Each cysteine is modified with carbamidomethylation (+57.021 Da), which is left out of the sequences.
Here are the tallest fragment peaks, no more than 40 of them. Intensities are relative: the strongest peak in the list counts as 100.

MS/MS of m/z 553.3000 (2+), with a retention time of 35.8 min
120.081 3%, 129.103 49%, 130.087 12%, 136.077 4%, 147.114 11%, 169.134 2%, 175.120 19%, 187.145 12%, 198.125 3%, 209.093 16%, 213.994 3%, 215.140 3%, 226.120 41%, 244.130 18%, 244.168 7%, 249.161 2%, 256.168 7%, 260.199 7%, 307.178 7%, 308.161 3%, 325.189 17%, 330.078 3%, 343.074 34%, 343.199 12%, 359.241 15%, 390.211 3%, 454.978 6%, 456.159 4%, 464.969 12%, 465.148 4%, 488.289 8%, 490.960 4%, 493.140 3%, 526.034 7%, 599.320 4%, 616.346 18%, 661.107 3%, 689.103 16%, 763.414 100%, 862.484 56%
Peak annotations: [(175.120, "y1"), (359.241, "y3"), (488.289, "y4"), (616.346, "y5"), (763.414, "y6"), (862.484, "y7"), (244.130, "b2"), (343.199, "b3"), (599.320, "y5-NH3"), (226.120, "b2-H2O"), (325.189, "b3-H2O"), (120.081, "imm(F)")]
Candidate sequences:
#1 N[Deamidated]KVFQEALR 90%
Mods: deamidation on N1
Elemental formula: C49H80N14O15
Monoisotopic mass: 1104.5928 Da
Explained intensity: 56%
Neutral mass: 1104.585 Da
Residues whose order the peaks leave open: N1-K2, A7-L8

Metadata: The sample under study is from Homo sapiens. The protease used was trypsin. The fragmentation method was HCD.